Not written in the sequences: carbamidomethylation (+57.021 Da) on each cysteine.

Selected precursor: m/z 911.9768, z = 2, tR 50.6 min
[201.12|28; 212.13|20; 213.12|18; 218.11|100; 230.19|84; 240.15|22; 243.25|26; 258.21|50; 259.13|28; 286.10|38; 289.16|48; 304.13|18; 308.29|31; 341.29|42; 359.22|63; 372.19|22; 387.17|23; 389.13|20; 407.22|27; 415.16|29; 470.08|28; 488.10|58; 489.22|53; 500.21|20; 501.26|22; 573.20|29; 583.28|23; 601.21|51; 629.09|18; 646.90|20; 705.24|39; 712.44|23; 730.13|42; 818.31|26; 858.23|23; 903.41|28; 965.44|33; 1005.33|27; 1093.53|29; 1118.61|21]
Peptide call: TKEEIEQFLTDSLAKA
ID confidence: 0.99
Other candidates: nothing close
Mods: none
Chemical formula: C80H131N19O29
Calculated monoisotopic mass: 1821.9360 Da
Mass error: +1.7 ppm
Bonds covered: 10 of 15
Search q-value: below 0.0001
Source protein: Thioredoxin-like protein YtpP (ytpP, O34357)
Location: 92-107
Taxon: Bacillus subtilis
Observed mass: 1821.939 Da
Stretches of unproven order: T1-K2, T10-L13, K15-A16
Assigned peaks:
201.12: y2-NH3
212.13: b2-H2O
218.11: y2
230.19: b2
289.16: y3
359.22: b3
470.08: b4-H2O
488.10: b4
573.20: a5
583.28: b5-H2O
601.21: b5
705.24: y7
712.44: b6-H2O
730.13: b6
818.31: y8
858.23: b7
965.44: y9
1005.33: b8
1093.53: y10
1118.61: b9

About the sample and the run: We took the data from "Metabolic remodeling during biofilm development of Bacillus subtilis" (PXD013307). Source organism: Bacillus subtilis subsp. subtilis NCIB 3610 = ATCC 6051 = DSM 10. Conditions of this sample: strain: NCIB 3610; material: pellicle biofilm cells; time: 28 h. Peptides were produced with trypsin as the protease. How were the ions fragmented? By HCD. Low-resolution MS/MS; allow 0.5 m/z on fragment masses.